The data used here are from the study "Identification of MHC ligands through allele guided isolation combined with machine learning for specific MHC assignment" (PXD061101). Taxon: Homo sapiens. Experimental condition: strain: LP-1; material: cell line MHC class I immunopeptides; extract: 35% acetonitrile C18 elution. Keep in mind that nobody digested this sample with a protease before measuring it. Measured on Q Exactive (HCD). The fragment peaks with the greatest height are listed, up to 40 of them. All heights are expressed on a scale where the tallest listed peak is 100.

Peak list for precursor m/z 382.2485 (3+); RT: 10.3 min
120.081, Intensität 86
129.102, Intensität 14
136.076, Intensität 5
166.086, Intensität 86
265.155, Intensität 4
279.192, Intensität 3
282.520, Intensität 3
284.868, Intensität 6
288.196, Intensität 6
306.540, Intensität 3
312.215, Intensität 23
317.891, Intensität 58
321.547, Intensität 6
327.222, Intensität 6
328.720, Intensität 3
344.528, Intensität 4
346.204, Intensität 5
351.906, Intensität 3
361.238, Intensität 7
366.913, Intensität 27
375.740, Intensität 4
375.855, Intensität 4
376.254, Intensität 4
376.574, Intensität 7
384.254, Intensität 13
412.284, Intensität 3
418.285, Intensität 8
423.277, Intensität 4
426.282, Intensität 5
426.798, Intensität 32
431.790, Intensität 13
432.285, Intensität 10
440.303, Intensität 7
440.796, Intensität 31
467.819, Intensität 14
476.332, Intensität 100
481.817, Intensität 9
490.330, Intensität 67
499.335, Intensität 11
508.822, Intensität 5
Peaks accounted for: y1 166.086, y2 265.155, y8++ 508.822, b6++ 384.254, b7++ 440.796, b8++ 490.330, b6-NH3++ 375.740, b7-H2O++ 431.790, b7-NH3++ 432.285, b8-NH3++ 481.817, precursor-NH3+++ 376.574, int RTKL 499.335, Imm-F 120.081
Candidate peptides:
* KPRRTKLVF [near certain]
Modified residues: none; Chemical formula: C53H93N17O11; Theoretical neutral mass: 1143.7240 Da; Error: -0.3 ppm; Bonds covered: 4 of 8; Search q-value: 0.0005; Protein: AF4/FMR2 family member 4 (AFF4, Q9UHB7); Protein positions: 900-908; Organism: Homo sapiens; Residues the ladder does not order: P2-K6